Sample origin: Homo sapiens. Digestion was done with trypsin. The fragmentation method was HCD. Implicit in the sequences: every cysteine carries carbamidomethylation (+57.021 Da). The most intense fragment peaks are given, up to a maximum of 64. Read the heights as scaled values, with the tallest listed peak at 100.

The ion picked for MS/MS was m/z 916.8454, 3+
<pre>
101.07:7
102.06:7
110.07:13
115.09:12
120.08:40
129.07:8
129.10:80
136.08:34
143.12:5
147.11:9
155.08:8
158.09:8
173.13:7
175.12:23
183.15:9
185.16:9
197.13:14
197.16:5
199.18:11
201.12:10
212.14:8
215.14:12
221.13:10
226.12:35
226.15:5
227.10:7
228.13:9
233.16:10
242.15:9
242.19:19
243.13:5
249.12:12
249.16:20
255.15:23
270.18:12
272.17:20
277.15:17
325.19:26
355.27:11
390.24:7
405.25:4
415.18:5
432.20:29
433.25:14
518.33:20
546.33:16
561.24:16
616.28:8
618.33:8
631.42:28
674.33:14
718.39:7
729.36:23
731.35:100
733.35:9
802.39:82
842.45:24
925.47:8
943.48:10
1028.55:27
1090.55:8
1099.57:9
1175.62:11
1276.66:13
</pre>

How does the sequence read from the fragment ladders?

Neutral precursor mass: 2747.514 Da, from m/z 916.8454 at charge 3+.

y series (read from the C-terminus; start 19.018, water plus a proton):
y1 175.12: +156.10 = R
y2 272.17: +97.05 = P
y3 432.20: +160.03 = C(+57.02)
y4 561.24: +129.04 = E
y5 674.33: +113.09 = L/I
y6 731.35: +57.02 = G
y7 802.39: +71.04 = A
y9 1028.55: +226.16 = maybe L/I + L/I
y10 1175.62: +147.07 = F
y11 1276.66: +101.04 = T
Delta (MH+ - last y): 1471.86 = a gap of unknown composition

The b ions, taken from the N-terminus, build up from a proton (1.007):
b2 242.19: +241.18 = a gap that may be K + L/I (this step gives no order)
b3 355.27: +113.08 = L/I
b4 518.33: +163.06 = Y
b5 631.42: +113.09 = L/I

Between the cleavages of b 631.42 and y 1276.66, by the precursor mass: 841.45 = a gap of unknown composition

These singly charged ions give only part of the sequence: <241.18>LYL<841.45>TF<226.16>AGLECPR. Mass does not tell L from I, so L stands for either.

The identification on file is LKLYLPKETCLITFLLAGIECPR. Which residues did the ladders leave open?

241.18: LK, 241.179 by calculation
841.45: PKETC[+57.0215]LI, 841.437 by calculation
226.16: LL, 226.168 by calculation
Whole peptide: calculated 2747.512 Da, measured 2747.514.

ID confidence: very high, 98%
Matched peaks: {"101.07": "int. AG-28", "102.06": "imm(E)", "120.08": "imm(F)", "129.07": "int. AG", "136.08": "imm(Y)", "158.09": "y1-17", "175.12": "y1", "197.13": "int. IT-18", "215.14": "int. IT", "221.13": "int. TF-28", "226.15": "int. PK", "242.15": "int. LAG", "242.19": "b2", "243.13": "int. IE", "249.12": "int. TF", "249.16": "int. LY-28", "255.15": "y2-17", "272.17": "y2", "277.15": "int. LY", "355.27": "b3", "390.24": "int. LYL", "405.25": "int. KLY", "415.18": "y3-17", "432.20": "y3", "518.33": "b4", "561.24": "y4", "616.28": "int. PKETC", "631.42": "b5", "674.33": "y5", "729.36": "int. PKETCL", "731.35": "y6", "802.39": "y7", "1028.55": "y9", "1175.62": "y10", "1276.66": "y11"}